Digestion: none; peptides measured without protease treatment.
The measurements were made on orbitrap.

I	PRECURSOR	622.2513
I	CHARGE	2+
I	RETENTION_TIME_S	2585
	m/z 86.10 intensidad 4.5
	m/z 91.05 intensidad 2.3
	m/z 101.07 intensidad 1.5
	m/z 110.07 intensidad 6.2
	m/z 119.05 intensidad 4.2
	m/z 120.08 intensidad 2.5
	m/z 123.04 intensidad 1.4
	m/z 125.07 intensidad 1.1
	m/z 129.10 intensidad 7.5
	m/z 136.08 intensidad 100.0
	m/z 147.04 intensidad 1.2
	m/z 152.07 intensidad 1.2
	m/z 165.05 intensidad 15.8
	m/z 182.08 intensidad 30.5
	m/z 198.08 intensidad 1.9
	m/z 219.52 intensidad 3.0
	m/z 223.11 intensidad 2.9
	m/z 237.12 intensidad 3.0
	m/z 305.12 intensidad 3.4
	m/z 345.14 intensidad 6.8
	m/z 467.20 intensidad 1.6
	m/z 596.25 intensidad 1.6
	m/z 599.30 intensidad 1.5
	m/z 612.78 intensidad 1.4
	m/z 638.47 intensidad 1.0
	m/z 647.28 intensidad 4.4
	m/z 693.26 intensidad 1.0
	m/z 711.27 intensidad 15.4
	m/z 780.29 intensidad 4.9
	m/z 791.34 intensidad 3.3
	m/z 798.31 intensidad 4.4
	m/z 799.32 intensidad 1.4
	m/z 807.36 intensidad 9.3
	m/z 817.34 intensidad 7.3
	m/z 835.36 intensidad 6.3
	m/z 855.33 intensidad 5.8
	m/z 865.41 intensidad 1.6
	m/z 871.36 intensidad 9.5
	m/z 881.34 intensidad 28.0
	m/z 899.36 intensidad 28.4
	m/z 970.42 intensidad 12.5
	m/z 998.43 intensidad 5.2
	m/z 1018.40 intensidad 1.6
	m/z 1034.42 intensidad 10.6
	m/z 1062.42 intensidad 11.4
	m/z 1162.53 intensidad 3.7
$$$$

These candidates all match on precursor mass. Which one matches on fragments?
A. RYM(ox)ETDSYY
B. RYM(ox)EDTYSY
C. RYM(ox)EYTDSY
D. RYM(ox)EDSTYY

Answer: D
Tally of matched b and y ions: 6 for A, 5 for B, 4 for C and 8 for D.

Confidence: almost certain, 99%
Explained peaks: 136.08: Imm-Y, 182.08: y1, 345.14: y2, 467.20: b3, 596.25: b4, 647.28: b5-CH4SO, 693.26: b5-H2O, 711.27: b5, 780.29: b6-H2O, 798.31: b6, 835.36: b7-CH4SO, 871.36: a7, 881.34: b7-H2O, 899.36: b7, 1034.42: a8, 1062.42: b8